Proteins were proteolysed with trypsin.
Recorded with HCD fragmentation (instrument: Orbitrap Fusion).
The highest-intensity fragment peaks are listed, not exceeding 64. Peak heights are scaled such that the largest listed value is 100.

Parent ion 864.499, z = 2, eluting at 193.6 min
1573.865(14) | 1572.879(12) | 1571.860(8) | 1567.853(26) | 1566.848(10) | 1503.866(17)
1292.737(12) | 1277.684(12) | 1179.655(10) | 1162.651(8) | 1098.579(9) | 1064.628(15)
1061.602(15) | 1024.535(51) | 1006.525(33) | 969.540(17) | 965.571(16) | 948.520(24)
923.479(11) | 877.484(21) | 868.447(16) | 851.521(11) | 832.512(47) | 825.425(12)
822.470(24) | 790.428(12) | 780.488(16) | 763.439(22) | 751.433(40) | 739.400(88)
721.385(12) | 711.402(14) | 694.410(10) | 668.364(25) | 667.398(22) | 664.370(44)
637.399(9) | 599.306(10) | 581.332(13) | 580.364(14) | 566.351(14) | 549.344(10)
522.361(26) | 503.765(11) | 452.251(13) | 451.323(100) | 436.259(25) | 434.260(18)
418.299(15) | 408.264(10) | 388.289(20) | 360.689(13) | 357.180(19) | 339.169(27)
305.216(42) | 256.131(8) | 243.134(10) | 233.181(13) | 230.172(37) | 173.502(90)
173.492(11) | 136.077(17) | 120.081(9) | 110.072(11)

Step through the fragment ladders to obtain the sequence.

Precursor (2+) at m/z 864.499: neutral mass 1726.983 Da.

Reading from the C-terminal end, the y series starts at water plus a proton (19.018):
y1 451.323: +432.305 = K(+304.21)
y2 566.351: +115.028 = D
y3 667.398: +101.047 = T
y4 780.488: +113.090 = L/I
y5 851.521: +71.033 = A
y6 965.571: +114.050 = N
y7 1064.628: +99.057 = V
y8 1179.655: +115.027 = D
y9 1292.737: +113.082 = L/I
From: last y ion; to: whole peptide (MH+); difference: 435.25 = M with the terminal +304.21

b series from the N-terminal end, starting value H+ (1.007):
b1 436.259: +435.252 = M with the terminal +304.21
b2 549.344: +113.085 = L/I
b3 664.370: +115.026 = D
b4 763.439: +99.069 = V
b5 877.484: +114.045 = N
b6 948.520: +71.036 = A
b7 1061.602: +113.082 = L/I
b8 1162.651: +101.049 = T
b9 1277.684: +115.033 = D
Gap from the last b ion to MH+ - H2O: 432.30 = K(+304.21)

Spectrum assigned to [TMTpro]-MIDVNALTDK[TMTpro] (calc. 1726.978 Da). The steps do not tell L from I, so the letters chosen there are not shown by the ladders.

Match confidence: 99%
Peaks accounted for:
- 451.323: y1
- 566.351: y2
- 667.398: y3
- 780.488: y4
- 851.521: y5
- 965.571: y6
- 1064.628: y7
- 1179.655: y8
- 1292.737: y9
- 436.259: b1
- 549.344: b2
- 664.370: b3
- 763.439: b4
- 877.484: b5
- 948.520: b6
- 1061.602: b7
- 1162.651: b8
- 1277.684: b9
- 581.332: y8-H2O²⁺
- 408.264: a1
- 305.216: whole tag
Another precursor seems to contribute: [TMTpro]-EFSAPSTPTGTLEFAGGDAK[TMTpro] (3+, m/z 864.45): y2 522.361, b3 668.364, y4 694.410, b4 739.400, y5 751.433, y6 822.470, b6 923.479, y7 969.540, b7 1024.535, y8 1098.579